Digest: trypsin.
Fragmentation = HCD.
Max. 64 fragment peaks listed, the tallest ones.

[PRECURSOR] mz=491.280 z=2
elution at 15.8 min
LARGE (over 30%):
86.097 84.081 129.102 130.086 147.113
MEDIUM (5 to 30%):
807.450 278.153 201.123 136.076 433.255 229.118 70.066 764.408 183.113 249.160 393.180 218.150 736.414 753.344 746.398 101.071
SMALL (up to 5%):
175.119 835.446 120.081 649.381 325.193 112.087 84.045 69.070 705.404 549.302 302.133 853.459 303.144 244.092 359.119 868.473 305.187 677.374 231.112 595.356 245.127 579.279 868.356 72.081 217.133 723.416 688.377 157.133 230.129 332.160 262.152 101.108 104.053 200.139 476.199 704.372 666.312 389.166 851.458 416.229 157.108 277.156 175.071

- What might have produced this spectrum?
  LYRPFSAK
Confidence: confident, 99%

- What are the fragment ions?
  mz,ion
147.11,y1
218.15,y2
549.30,y5
705.40,y6
868.47,y7
277.16,b2
433.26,b3
677.37,b5
764.41,b6
835.45,b7
129.10,y1-H2O
130.09,y1-NH3
200.14,y2-H2O
201.12,y2-NH3
688.38,y6-NH3
416.23,b3-NH3
746.40,b6-H2O
249.16,a2
649.38,a5
736.41,a6
807.45,a7
217.13,internal-PF-CO
245.13,internal-PF
332.16,internal-PFS
70.07,immonium P
84.08,immonium K-NH3
86.10,immonium L/I
101.11,immonium K
112.09,immonium R-NH3
120.08,immonium F
136.08,immonium Y

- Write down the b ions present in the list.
  b2, b3, b5, b6 and b7.

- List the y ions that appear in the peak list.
  y1, y2, y5, y6 and y7.

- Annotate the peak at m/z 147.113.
  Peak m/z 147.113 -> y1: the last residue (K), charge 1+.